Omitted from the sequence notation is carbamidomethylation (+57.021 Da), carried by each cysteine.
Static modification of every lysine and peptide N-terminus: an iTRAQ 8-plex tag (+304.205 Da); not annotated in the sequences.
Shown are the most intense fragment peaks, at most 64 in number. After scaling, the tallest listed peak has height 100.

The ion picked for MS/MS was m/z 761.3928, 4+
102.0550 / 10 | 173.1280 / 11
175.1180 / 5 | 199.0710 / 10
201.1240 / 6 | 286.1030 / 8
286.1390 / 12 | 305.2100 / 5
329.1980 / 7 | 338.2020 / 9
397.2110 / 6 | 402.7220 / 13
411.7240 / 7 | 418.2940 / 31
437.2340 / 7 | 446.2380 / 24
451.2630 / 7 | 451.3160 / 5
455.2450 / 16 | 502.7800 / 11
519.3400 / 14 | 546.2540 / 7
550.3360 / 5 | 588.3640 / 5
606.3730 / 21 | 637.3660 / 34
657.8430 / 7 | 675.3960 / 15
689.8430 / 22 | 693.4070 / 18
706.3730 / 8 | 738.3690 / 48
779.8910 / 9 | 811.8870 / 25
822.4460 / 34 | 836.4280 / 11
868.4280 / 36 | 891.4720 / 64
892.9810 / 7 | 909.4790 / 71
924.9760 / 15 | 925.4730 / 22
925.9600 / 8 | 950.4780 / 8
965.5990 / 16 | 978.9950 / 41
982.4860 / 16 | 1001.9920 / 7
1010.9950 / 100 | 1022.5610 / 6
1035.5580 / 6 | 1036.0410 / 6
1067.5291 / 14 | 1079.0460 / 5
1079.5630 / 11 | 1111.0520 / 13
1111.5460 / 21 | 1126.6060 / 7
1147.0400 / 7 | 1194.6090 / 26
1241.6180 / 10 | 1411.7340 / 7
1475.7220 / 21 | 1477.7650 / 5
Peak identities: 102.06 (immonium E) | 173.13 (int. SL-CO) | 175.12 (y1) | 201.12 (int. SL) | 286.14 (int. LGD) | 305.21 (intact tag) | 418.29 (b1) | 451.26 (y3) | 519.34 (b2) | 550.34 (y4) | 588.36 (b3-H2O) | 606.37 (b3) | 637.37 (y5) | 657.84 (y12-CH4SO^2) | 675.40 (b4-H2O) | 689.84 (y12^2) | 693.41 (b4) | 706.37 (y13-CH4SO^2) | 738.37 (y13^2) | 779.89 (y14-CH4SO^2) | 811.89 (y14^2) | 822.45 (b5) | 836.43 (y15-CH4SO^2) | 868.43 (y15^2) | 891.47 (b6-H2O) | 909.48 (b6) | 924.98 (y16^2) | 925.47 (y16^2 13C) | 950.48 (y17-CH4SO^2) | 979.00 (y18-CH4SO^2) | 982.49 (y17^2) | 1001.99 (y18-H2O^2) | 1011.00 (y18^2) | 1022.56 (b7) | 1067.53 (y19^2) | 1079.05 (y20-CH4SO^2) | 1111.05 (y20^2) | 1111.55 (b18^2) | 1126.61 (y10) | 1147.04 (b19^2) | 1194.61 (b9) | 1241.62 (y11) | 1411.73 (y13-CH4SO) | 1475.72 (y13)
Possible peptides:
1) LTSSESLGDLIM[+15.9949]PHDTGM[+15.9949]ALSVYLR, probability 0.99
Chemical formula: C124[13C]7H216N33[15N]O44S2 | Theoretical neutral mass: 3041.5356 Da | Intensity explained: 82% | Bond coverage: 21 of 24 | Species: Phaeodactylum tricornutum | Observed mass: 3041.542 Da | Order taken from the database: T16-M18, Y23-L24

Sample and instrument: organism=Phaeodactylum tricornutum. Sample details: material: cells. The peptides come from proteins digested with trypsin. Mass spectrometer used: LTQ Orbitrap Velos.